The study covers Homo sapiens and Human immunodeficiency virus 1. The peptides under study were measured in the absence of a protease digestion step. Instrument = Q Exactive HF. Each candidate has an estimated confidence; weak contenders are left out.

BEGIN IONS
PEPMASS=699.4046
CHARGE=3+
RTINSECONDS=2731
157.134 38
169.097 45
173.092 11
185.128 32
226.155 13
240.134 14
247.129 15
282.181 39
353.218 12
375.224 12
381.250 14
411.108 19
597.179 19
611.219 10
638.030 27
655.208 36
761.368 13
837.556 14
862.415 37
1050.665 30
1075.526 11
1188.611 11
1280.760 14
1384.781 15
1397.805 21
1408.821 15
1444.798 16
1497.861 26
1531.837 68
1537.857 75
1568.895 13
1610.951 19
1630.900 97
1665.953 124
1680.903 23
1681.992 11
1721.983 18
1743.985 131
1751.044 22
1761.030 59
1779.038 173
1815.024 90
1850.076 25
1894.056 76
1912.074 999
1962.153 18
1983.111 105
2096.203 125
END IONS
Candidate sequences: {"IAPALVSKKLNVTEQEKID": "almost certain, 99%"}
Modified residues: none; Precursor mass error: +1.5 ppm; Explained intensity: 73%; From protein: Alpha-enolase (ENO1, P06733); Neutral mass: 2095.192 Da; Stretches of unproven order: N11-V12, E14-E16, I18-D19
Peaks accounted for: 247.129 = y2 +ID, 375.224 = y3 +K, 761.368 = y6 +EQE, 862.415 = y7 +T, 1075.526 = y9 +NV, 1188.611 = y10 +L, 1444.798 = y12 +KK, 1531.837 = y13 +S, 1630.900 = y14 +V, 1743.985 = y15 +L, 1815.024 = y16 +A, 1912.074 = y17 +P, 638.030 = y17³⁺, 1983.111 = y18 +A, 185.128 = b2 +IA, 282.181 = b3 +P, 353.218 = b4 +A, 1721.983 = b16, 1850.076 = b17 +K, 1894.056 = y17-H2O, 157.134 = a2, 2096.203 = parent, 169.097 = int. AP, 240.134 = int. APA, 381.250 = int. PALV